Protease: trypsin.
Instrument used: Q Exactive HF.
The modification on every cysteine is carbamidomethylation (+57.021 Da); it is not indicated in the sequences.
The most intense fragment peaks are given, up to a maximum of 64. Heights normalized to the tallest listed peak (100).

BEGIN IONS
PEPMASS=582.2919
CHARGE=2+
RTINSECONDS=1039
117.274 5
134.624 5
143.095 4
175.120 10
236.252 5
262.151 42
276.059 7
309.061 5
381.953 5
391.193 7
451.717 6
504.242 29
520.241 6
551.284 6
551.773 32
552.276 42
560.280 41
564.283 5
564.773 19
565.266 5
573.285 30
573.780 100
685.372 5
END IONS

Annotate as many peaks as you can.
- y1, 175.120
- y2, 262.151
- y3, 391.193
- y4, 520.241
- b7++, 451.717
- precursor-H2O++, 573.285
- precursor-NH3++, 573.780

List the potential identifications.
TTRREEESR [98%]

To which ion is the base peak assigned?
The m/z 573.780 peak is precursor-NH3++, meaning the whole peptide after loss of ammonia.

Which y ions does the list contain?
y1, y2, y3 and y4.